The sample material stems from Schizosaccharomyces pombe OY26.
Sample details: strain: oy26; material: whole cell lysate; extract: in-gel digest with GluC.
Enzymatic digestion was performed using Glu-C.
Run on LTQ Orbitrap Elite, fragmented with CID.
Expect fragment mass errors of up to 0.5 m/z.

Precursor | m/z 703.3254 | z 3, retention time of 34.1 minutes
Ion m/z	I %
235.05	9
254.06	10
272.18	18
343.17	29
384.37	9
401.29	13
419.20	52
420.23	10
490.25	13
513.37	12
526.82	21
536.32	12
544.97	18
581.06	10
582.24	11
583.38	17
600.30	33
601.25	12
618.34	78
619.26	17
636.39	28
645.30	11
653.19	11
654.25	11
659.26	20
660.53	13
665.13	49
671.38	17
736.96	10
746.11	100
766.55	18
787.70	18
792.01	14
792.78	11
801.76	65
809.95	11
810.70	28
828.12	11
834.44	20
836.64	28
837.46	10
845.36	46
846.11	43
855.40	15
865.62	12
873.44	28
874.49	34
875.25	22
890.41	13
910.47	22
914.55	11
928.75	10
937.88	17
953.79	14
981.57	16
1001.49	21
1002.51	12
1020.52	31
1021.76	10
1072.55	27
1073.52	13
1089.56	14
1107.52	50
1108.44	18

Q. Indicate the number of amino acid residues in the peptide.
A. Length: 21 residues.

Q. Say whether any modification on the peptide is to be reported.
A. No reportable modification.

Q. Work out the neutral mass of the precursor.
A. It comes to 2106.954 Da, via (m/z − 1.00728) × 3.

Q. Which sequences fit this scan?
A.
1) DSSAKEPSAKSGEEKSAPSSE 0.99

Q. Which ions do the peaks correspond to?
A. 235.05 (y(2)+); 419.20 (y(4)+); 490.25 (y(5)+); 834.44 (y(8)+); 1020.52 (y(10)+); 1107.52 (y(11)+); 746.11 (y(15)++); 810.70 (y(16)++); 874.49 (y(17)++); 953.79 (y(19)++); 665.13 (y(20)+++); 873.44 (b(9)+); 1001.49 (b(10)+); 544.97 (b(11)++); 766.55 (b(15)++); 809.95 (b(16)++); 845.36 (b(17)++); 343.17 (b(4)-H2O+); 600.30 (b(6)-H2O+); 855.40 (b(9)-H2O+); 618.34 (b(6)+ or y(12)++); 420.23 (y(4)+ isotope); 1002.51 (b(10)+ isotope); 1108.44 (y(11)+ isotope)

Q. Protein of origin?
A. Dihydrolipoyllysine-residue acetyltransferase component of pyruvate dehydrogenase complex, mitochondrial (lat1, O59816), residues 145 to 165.